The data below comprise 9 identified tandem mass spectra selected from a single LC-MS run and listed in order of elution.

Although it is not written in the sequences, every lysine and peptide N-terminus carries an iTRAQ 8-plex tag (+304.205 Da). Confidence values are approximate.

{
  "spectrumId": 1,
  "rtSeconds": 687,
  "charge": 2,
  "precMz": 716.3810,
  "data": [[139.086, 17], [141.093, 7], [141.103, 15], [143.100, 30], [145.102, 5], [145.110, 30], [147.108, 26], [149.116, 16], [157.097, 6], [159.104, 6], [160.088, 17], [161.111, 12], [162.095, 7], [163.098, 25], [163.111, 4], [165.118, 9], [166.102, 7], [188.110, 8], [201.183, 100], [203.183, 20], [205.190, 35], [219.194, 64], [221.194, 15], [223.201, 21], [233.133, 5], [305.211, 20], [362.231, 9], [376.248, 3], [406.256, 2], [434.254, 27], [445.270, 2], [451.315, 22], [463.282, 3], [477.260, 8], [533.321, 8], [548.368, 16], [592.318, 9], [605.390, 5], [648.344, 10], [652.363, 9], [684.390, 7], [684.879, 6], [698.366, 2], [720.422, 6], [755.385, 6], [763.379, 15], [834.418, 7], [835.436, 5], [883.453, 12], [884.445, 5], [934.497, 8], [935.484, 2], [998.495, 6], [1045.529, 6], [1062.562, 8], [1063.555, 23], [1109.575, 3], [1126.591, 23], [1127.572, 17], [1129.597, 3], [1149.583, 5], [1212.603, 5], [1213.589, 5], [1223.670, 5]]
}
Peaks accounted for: 305.211 -> intact tag | 406.256 -> a1+ | 434.254 -> b1+ | 451.315 -> y1+ | 533.321 -> b2+ | 605.390 -> y3-CH4SO+ | 648.344 -> b3+ | 652.363 -> y3-NH3+ | 763.379 -> b4+ | 834.418 -> b5+ | 998.495 -> y6+
Best candidate: EVDDAM(+15.99)K - fairly confident
Explained intensity: 15%
Stretches of unproven order: none

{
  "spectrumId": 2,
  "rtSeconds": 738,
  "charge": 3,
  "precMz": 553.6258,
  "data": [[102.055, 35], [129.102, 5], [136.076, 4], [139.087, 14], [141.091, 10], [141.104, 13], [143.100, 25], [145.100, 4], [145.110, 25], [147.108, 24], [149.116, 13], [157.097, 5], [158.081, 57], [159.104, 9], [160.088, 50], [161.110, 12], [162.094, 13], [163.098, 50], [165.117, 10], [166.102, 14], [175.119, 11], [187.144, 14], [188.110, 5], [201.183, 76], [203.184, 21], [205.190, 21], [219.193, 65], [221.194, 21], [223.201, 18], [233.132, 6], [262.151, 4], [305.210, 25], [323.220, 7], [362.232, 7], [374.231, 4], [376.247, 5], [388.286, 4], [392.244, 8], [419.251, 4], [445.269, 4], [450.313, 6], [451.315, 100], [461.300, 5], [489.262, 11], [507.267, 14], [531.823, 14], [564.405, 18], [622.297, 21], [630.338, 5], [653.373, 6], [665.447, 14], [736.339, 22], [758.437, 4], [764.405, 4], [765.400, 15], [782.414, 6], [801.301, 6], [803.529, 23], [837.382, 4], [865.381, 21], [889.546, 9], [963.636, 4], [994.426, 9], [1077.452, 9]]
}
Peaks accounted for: 102.055 -> E immonium | 305.210 -> intact tag | 392.244 -> b1+ | 451.315 -> y1+ | 489.262 -> b2-H2O+ | 507.267 -> b2+ | 564.405 -> y2+ | 622.297 -> b3+ | 665.447 -> y3+ | 736.339 -> b4+ | 837.382 -> a5+ | 865.381 -> b5+ | 994.426 -> b6+ | 1077.452 -> b7-H2O+
Best candidate: SDDNEETIK - confident
Explained intensity: 29%
Stretches of unproven order: none

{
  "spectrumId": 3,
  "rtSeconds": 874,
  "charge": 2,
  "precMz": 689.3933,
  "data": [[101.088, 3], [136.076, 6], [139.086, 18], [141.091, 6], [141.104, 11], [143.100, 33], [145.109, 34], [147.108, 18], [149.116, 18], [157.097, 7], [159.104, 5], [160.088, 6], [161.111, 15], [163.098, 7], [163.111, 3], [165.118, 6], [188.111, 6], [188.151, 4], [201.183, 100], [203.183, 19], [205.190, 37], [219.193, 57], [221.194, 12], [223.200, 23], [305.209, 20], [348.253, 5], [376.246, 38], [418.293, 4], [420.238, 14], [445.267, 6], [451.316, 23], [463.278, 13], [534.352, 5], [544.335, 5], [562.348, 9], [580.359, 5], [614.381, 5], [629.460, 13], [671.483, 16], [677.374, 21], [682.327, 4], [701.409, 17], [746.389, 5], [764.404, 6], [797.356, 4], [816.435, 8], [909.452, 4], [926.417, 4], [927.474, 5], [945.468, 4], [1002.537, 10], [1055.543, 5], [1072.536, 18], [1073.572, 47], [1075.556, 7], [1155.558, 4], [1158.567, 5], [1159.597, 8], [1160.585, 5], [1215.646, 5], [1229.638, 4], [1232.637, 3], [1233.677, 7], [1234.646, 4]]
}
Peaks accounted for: 136.076 -> Y immonium | 305.209 -> intact tag | 348.253 -> a1+ | 376.246 -> b1+ | 445.267 -> b2-H2O+ | 451.316 -> y1+ | 463.278 -> b2+ | 534.352 -> a3+ | 544.335 -> b3-H2O+ | 562.348 -> b3+ | 614.381 -> y2+ | 677.374 -> b4+ | 701.409 -> y3+ | 746.389 -> b5-H2O+ | 764.404 -> b5+ | 816.435 -> y4+ | 909.452 -> b6-H2O+ | 927.474 -> b6+ | 1002.537 -> y6+
Best candidate: ASVDSYK - confident
Explained intensity: 25%
Stretches of unproven order: none

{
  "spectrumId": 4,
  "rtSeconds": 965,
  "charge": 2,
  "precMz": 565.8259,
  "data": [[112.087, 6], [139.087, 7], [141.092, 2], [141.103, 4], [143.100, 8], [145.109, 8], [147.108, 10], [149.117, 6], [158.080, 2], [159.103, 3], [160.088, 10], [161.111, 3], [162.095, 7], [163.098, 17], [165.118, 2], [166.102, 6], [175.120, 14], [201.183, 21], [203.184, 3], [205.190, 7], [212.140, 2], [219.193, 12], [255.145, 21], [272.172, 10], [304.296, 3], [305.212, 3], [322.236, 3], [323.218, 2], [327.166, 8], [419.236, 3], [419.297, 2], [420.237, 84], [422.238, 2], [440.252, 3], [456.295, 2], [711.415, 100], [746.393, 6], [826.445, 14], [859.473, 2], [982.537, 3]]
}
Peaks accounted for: 112.087 -> R-NH3 immonium | 175.120 -> y1+ | 255.145 -> y2-NH3+ | 272.172 -> y2+ | 305.212 -> intact tag | 327.166 -> int(PSAA) | 420.237 -> b1+ | 440.252 -> int(PSAAL) | 456.295 -> y4+ | 711.415 -> y7+ | 746.393 -> b5+ | 859.473 -> b6+
Best candidate: DPSAALPR - confident
Explained intensity: 60%
Stretches of unproven order: P2-A4

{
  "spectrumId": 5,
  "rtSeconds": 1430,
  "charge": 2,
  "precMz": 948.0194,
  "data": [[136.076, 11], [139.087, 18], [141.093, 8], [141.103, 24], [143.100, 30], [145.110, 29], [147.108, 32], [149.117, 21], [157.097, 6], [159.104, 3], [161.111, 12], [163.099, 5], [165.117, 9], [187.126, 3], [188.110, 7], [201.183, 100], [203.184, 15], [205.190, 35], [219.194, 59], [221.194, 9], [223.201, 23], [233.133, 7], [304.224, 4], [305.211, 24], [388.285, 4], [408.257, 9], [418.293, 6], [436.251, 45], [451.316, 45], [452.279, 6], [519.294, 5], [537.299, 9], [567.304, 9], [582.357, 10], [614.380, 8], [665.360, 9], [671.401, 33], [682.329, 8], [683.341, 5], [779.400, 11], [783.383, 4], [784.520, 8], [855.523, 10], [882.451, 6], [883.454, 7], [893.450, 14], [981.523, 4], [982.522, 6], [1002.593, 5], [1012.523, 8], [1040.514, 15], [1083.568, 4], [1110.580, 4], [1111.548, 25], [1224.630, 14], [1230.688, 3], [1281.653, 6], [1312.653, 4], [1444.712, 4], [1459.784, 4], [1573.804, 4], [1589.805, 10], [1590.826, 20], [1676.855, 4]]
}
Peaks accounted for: 136.076 -> Y immonium | 305.211 -> intact tag | 408.257 -> a1+ | 436.251 -> b1+ | 451.316 -> y1+ | 519.294 -> b2-H2O+ | 537.299 -> b2+ | 614.380 -> y2+ | 665.360 -> b3+ | 671.401 -> y3+ | 779.400 -> b4+ | 855.523 -> y5+ | 893.450 -> b5+ | 1002.593 -> y6+ | 1012.523 -> a6+ | 1040.514 -> b6+ | 1111.548 -> b7+ | 1224.630 -> b8+ | 1230.688 -> y8+ | 1281.653 -> b9+ | 1444.712 -> b10+ | 1459.784 -> y10+
Best candidate: MTQNNFAIGYK - confident
Explained intensity: 35%
Stretches of unproven order: none
Likely also present: FDDTVVQSDMK, 2+, precursor 947.00. Ions: 567.304 -> b2+ | 582.357 -> y2+ | 682.329 -> b3+ | 783.383 -> b4+ | 882.451 -> b5+ | 981.523 -> b6+

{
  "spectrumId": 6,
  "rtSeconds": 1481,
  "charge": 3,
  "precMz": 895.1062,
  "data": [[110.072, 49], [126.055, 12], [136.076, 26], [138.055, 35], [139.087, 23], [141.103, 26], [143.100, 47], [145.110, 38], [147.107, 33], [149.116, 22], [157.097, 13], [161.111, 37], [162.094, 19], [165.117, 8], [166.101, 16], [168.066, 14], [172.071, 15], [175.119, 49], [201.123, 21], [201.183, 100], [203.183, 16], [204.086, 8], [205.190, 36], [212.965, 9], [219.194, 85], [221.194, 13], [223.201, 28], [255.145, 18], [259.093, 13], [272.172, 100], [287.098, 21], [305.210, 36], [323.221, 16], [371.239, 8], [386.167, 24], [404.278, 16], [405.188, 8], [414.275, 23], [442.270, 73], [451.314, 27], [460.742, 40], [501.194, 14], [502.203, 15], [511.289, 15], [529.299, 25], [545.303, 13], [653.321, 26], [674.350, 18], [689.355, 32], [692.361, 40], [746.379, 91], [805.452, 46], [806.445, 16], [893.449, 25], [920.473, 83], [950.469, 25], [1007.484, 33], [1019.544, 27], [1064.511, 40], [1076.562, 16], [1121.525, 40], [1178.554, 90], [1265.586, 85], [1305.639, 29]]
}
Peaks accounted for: 110.072 -> H immonium | 136.076 -> Y immonium | 157.097 -> int(VG) | 172.071 -> int(GN) | 175.119 -> y1+ | 201.123 -> int(LS) | 255.145 -> y2-NH3+ | 272.172 -> y2+ | 287.098 -> int(GND) | 305.210 -> intact tag | 371.239 -> y3+ | 386.167 -> int(DVGN) | 414.275 -> a1+ | 442.270 -> b1+ | 460.742 -> b5++ | 511.289 -> b2-H2O+ | 529.299 -> b2+ | 545.303 -> y5+ | 653.321 -> b9++ | 674.350 -> b3-H2O+ | 689.355 -> y7+ | 692.361 -> b3+ | 746.379 -> y8+ | 805.452 -> b4+ | 893.449 -> y9+ | 920.473 -> b5+ | 950.469 -> y10+ | 1007.484 -> y11+ | 1019.544 -> b6+ | 1064.511 -> y12+ | 1076.562 -> b7+ | 1121.525 -> y13+ | 1178.554 -> y14+ | 1265.586 -> y15+ | 1305.639 -> b9+
Best candidate: HSYIDVGNDLSGGGGGFGGSSSVPR - confident
Explained intensity: 64%
Stretches of unproven order: N8-D9, G19-S20

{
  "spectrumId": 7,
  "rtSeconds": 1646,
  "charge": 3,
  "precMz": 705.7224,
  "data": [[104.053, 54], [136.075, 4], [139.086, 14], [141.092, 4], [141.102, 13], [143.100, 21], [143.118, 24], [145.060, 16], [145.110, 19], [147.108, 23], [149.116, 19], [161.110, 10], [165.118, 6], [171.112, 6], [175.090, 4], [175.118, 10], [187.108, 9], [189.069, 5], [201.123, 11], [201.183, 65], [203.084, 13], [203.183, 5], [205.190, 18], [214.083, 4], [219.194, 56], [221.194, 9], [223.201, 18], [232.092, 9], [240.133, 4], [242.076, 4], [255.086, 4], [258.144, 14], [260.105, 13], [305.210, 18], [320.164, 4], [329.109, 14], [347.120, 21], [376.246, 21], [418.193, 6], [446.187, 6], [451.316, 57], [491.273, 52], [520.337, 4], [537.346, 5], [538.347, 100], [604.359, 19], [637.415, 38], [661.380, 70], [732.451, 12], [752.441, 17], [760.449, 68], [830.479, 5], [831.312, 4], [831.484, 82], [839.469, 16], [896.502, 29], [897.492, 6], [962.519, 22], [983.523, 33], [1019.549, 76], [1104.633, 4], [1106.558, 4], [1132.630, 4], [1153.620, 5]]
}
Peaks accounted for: 104.053 -> M immonium | 143.118 -> int(IG-CO) | 145.060 -> int(SG) | 171.112 -> int(IG) | 175.090 -> int(AM-CO) | 187.108 -> int(VS) | 189.069 -> int(MG) | 201.123 -> int(IS) | 203.084 -> int(AM) | 214.083 -> int(SGS-H2O) | 232.092 -> int(SGS) | 240.133 -> int(GIS-H2O) | 258.144 -> int(GIS) | 260.105 -> int(AMG) | 305.210 -> intact tag | 347.120 -> int(SGSD) | 376.246 -> b1+ | 451.316 -> y1+ | 491.273 -> b2+ | 520.337 -> y2-H2O+ | 538.347 -> y2+ | 604.359 -> b3+ | 637.415 -> y3+ | 661.380 -> b4+ | 732.451 -> a5+ | 752.441 -> y4+ | 760.449 -> b5+ | 831.484 -> b6+ | 839.469 -> y5+ | 896.502 -> y6+ | 962.519 -> b7+ | 983.523 -> y7+ | 1019.549 -> b8+ | 1104.633 -> a9+ | 1132.630 -> b9+ | 1153.620 -> y9+
Best candidate: ADIGVAMGISGSDVSK - confident
Explained intensity: 72%
Stretches of unproven order: none

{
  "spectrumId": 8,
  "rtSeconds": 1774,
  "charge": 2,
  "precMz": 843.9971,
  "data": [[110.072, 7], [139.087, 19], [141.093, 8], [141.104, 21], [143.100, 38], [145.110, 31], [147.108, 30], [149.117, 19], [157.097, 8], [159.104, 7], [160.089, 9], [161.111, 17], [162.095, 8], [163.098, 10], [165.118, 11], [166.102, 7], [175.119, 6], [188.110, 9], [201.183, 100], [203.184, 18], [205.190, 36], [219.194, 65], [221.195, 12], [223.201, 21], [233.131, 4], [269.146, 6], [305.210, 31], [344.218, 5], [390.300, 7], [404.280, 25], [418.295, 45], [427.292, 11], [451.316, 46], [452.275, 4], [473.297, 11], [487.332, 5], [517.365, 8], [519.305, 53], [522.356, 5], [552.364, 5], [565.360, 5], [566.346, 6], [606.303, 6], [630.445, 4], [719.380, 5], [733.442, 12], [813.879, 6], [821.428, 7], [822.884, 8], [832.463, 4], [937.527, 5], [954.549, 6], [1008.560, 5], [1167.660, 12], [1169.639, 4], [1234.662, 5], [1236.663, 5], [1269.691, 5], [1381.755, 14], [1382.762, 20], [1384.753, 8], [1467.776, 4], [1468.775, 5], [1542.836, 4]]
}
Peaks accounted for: 305.210 -> intact tag | 390.300 -> a1+ | 418.295 -> b1+ | 451.316 -> y1+ | 566.346 -> y2+ | 733.442 -> b4+ | 937.527 -> b6+ | 954.549 -> y6+ | 1008.560 -> b7+ | 1236.663 -> b9+ | 1269.691 -> y9+
Best candidate: LTVDGFAIDK - fairly confident
Explained intensity: 18%
Stretches of unproven order: T2-D4, G5-F6

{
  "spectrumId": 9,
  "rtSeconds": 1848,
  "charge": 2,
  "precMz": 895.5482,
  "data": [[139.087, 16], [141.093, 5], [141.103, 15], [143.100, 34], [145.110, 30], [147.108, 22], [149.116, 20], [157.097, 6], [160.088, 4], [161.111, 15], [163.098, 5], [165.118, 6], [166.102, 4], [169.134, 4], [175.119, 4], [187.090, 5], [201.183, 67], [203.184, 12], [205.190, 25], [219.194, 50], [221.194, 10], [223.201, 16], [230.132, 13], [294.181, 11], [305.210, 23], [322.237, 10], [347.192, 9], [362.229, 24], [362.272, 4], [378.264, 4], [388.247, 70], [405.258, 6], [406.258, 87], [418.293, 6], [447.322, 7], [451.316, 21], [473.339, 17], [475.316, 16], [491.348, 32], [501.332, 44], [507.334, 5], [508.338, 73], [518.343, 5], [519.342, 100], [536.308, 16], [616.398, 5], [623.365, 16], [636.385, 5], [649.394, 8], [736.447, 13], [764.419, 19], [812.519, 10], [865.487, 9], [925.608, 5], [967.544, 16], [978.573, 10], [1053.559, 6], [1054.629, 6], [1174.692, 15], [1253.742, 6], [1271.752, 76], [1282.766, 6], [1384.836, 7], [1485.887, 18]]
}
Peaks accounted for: 294.181 -> int(PPV) | 305.210 -> intact tag | 378.264 -> a1+ | 406.258 -> b1+ | 451.316 -> y1+ | 491.348 -> a2+ | 501.332 -> b2-H2O+ | 508.338 -> y2+ | 519.342 -> b2+ | 536.308 -> int(PPVLE) | 616.398 -> b3+ | 623.365 -> y3+ | 636.385 -> y9++ | 649.394 -> int(PPVLEL) | 736.447 -> y4+ | 812.519 -> b5+ | 865.487 -> y5+ | 925.608 -> b6+ | 978.573 -> y6+ | 1054.629 -> b7+ | 1174.692 -> y8+ | 1253.742 -> y9-H2O+ | 1271.752 -> y9+ | 1282.766 -> b9+ | 1384.836 -> y10+
Best candidate: TLPPVLELDGK - confident
Explained intensity: 49%
Stretches of unproven order: P4-V5

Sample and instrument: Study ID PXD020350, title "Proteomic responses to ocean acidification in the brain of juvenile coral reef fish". Sample organism: Acanthochromis polyacanthus. Sample details: material: whole brain; time: juvenile, 5 weeks old; extract: protein, tryptic peptides, SCX fractionated; mixed channels: control and elevated CO2 (short-term, long-term, inter-generational) for sensitive and tolerant parental phenotypes. Protease: trypsin. Mass spectrometer: Q Exactive HF.